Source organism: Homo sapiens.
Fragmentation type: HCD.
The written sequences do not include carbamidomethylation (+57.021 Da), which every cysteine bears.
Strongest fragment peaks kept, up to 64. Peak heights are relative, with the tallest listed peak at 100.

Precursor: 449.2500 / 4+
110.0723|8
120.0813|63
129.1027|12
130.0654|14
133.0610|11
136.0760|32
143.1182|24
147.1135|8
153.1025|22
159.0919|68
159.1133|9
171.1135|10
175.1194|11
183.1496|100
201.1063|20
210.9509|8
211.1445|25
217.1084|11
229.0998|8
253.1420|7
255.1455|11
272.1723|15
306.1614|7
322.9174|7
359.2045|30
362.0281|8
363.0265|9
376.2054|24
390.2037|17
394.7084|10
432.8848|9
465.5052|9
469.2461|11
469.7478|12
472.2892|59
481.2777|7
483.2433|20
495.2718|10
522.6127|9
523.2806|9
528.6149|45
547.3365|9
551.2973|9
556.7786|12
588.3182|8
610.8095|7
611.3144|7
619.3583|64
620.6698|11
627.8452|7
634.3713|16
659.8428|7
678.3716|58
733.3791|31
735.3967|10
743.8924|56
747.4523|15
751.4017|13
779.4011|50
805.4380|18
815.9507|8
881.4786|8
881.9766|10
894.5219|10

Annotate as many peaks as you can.
- 175.1194: y1
- 272.1723: y2
- 359.2045: y3
- 472.2892: y4
- 619.3583: y5
- 805.4380: y6
- 627.8452: y10^2
- 678.3716: y11^2
- 743.8924: y12^2
- 528.6149: y13^3
- 211.1445: b2
- 495.2718: b9^2
- 588.3182: b10^2
- 255.1455: y2-17
- 394.7084: y6-17^2
- 183.1496: a2
- 201.1063: PM-28 internal
- 229.0998: PM internal
- 110.0723: H immonium
- 120.0813: F immonium
- 159.0919: W immonium

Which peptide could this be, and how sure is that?
PLPMTVRGHWFLSPR
Posterior probability: 90%

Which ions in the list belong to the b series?
b2, b9 and b10.

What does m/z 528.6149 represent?
The ion observed at m/z 528.6149 is y13^3. It represents the last 13 residues (PMTVRGHWFLSPR), charge 3+.

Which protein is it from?
Phytanoyl-CoA hydroxylase-interacting protein (PHYHIP, Q92561), residues 67 to 81; the same sequence is also encoded elsewhere (other genes: 1).